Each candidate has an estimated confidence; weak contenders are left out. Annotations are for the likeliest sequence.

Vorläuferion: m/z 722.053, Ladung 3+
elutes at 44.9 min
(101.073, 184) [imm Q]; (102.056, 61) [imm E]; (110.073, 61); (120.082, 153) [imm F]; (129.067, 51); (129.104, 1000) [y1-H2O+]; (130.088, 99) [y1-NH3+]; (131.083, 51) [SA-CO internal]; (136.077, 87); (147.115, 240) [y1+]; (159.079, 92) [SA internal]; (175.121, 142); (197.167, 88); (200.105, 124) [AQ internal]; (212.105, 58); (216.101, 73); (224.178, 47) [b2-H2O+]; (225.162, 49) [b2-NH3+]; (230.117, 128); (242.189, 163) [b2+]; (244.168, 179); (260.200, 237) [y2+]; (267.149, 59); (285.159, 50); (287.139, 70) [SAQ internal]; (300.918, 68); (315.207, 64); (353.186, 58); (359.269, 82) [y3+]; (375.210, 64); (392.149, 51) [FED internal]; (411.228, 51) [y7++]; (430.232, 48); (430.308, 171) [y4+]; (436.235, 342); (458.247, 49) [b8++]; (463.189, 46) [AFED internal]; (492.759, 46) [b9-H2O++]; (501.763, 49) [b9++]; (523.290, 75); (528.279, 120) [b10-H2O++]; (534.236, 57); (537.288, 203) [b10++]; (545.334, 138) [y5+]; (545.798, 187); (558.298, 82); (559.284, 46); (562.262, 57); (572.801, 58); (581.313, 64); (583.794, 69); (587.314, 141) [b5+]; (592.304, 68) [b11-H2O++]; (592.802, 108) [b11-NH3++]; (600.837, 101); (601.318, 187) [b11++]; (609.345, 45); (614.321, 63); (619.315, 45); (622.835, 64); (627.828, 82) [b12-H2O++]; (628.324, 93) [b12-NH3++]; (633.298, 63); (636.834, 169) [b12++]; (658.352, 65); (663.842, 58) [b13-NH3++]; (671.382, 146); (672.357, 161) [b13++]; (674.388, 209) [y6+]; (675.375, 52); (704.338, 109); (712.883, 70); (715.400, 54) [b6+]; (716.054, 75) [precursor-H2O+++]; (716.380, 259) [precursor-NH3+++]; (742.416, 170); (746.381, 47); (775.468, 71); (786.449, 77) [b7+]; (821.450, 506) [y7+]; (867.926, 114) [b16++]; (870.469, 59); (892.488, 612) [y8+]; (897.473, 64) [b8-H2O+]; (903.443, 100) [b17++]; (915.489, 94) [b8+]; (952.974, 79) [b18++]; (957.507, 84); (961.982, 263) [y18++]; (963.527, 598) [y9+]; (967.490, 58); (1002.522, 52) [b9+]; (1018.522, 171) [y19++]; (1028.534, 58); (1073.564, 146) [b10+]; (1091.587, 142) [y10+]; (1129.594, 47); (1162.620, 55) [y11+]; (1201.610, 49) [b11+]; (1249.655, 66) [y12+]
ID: KLTEDKAESAQAAFEDAVIK [99%]
Molecular formula: C94H154N24O34
Theoretical neutral mass: 2163.1059 Da
Bond coverage: 17 of 19
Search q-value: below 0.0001
From protein: Trigger factor (tig, A0AB35FYB7)
Measured neutral mass: 2163.137 Da
Order taken from the database: T3-D5
Likely interfering peptide: AGTMTTVHAYTASQALQDAPK (3+, m/z 721.37): 129.07 b2+ | 230.12 b3+ | 244.17 y2+ | 315.21 y3+ | 430.23 y4+ | 558.30 y5+ | 671.38 y6+ | 742.42 y7+ | 957.51 y9+ | 1129.59 y11+

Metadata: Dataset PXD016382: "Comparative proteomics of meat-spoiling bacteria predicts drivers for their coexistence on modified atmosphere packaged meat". Sample details: material: bacterial cells; medium: meat simulation medium; time: exponential growth phase. Digest: trypsin. The instrument was Q Exactive HF-X, and the fragmentation method was HCD.